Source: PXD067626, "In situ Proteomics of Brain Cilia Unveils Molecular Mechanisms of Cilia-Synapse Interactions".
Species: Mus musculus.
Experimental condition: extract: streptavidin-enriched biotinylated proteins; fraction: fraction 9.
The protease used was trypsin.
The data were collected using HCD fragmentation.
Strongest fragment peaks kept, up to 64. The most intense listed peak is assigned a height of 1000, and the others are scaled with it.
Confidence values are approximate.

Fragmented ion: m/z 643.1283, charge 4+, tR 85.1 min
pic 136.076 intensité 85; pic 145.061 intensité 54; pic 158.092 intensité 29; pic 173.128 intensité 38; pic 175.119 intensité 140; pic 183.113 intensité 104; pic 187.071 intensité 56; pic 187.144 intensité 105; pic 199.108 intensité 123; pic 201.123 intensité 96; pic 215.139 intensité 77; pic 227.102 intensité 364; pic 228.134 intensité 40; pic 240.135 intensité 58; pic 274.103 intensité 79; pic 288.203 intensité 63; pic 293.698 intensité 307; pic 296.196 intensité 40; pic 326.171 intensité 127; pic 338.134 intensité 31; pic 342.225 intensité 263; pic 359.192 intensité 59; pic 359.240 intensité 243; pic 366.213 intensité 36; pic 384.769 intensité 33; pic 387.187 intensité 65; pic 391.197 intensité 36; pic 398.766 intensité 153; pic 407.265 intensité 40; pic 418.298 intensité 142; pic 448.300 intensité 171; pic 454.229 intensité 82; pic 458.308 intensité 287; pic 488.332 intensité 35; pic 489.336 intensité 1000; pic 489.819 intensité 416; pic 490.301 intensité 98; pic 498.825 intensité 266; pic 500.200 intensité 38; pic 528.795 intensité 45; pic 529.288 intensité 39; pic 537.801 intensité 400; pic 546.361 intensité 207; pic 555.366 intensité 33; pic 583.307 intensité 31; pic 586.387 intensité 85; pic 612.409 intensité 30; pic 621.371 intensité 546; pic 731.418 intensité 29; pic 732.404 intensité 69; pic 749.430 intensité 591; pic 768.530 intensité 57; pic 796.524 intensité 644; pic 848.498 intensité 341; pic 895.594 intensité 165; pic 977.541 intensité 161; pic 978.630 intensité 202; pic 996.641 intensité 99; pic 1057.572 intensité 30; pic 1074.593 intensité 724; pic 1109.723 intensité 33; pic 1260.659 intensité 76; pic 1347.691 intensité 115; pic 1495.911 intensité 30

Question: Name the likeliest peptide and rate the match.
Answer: (tmtpro)-LAPPLVTLLSGEPEVQYVALR, 99%

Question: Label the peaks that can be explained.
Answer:
136.076	Imm-Y
145.061	int(SG)
158.092	y1-NH3
173.128	int(VT-CO)
175.119	y1
183.113	int(VT-H2O)
187.071	int(GE)
187.144	int(TL-CO)
199.108	int(EP-CO)
201.123	int(VT)
215.139	int(TL)
227.102	int(EP)
228.134	int(VQ)
274.103	int(SGE)
288.203	y2
326.171	int(PEV)
359.240	y3
387.187	int(LSGE)
391.197	int(VQY)
407.265	int(PPLV)
418.298	b1
454.229	int(PEVQ)
458.308	y4
489.336	b2
528.795	y9-H2O++
529.288	y9-NH3++
537.801	y9++
586.387	b3
621.371	y5
732.404	y6-NH3
749.430	y6
768.530	a5
796.524	b5
848.498	y7
895.594	b6
977.541	y8
978.630	b7-H2O
996.641	b7
1057.572	y9-NH3
1074.593	y9
1109.723	b8
1260.659	y11
1347.691	y12
1495.911	b12

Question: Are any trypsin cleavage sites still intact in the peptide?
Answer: No, none.

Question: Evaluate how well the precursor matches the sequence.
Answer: m/z calculated: 643.1286. Resulting error: -0.4 ppm.

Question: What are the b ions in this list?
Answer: b1, b2, b3, b5, b6, b7, b8 and b12.

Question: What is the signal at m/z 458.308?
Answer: The signal at m/z 458.308 corresponds to y4, namely the last 4 residues (VALR), charge 1+.